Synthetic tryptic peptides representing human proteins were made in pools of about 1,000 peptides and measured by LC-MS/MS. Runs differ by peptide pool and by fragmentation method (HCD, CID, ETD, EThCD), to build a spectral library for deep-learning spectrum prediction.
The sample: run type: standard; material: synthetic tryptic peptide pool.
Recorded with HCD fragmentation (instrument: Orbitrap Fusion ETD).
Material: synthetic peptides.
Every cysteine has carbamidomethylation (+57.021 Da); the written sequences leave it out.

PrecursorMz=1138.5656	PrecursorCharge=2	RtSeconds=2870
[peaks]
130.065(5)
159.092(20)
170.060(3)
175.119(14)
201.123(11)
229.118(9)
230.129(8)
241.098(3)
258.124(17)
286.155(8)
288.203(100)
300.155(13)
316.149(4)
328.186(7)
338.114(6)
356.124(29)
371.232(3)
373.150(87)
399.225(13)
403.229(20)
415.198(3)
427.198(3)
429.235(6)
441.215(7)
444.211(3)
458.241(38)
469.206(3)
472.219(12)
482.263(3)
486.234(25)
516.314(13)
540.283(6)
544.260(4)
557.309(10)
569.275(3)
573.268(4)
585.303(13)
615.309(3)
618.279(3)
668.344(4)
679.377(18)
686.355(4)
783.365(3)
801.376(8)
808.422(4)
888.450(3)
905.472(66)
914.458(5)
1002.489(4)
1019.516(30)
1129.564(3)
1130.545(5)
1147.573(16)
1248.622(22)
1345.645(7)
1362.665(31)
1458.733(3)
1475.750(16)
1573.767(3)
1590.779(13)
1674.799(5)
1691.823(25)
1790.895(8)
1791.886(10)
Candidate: WADIVTDLNTQNPEYLDIR
Match probability: 99%
Calculated monoisotopic mass: 2275.1121 Da
Intensity explained: 88%
Bond coverage: 17 of 18
What each peak is: W immonium (159.092); y1 (175.119); internal VT (201.123); internal DI (229.118); a2 (230.129); b2 (258.124); y2 (288.203); internal ADI (300.155); internal VTD (316.149); internal DIV (328.186); b3 (373.150); internal ADIV (399.225); y3 (403.229); internal DIVT (429.235); internal TQNP (441.215); internal TDLN (444.211); a4 (458.241); internal QNPE (469.206); b4 (486.234); y4 (516.314); a5 (557.309); b5 (585.303); internal PEYLD (618.279); b6-H2O (668.344); y5 (679.377); b6 (686.355); b7-H2O (783.365); b7 (801.376); y6 (808.422); y7-NH3 (888.450); y7 (905.472); b8 (914.458); y8-NH3 (1002.489); y8 (1019.516); y9-NH3 (1130.545); y9 (1147.573); y10 (1248.622); y11-NH3 (1345.645); y11 (1362.665); y12-NH3 (1458.733); y12 (1475.750); y13 (1590.779); y14-NH3 (1674.799); y14 (1691.823); y15 (1790.895); y15 M+1 (1791.886)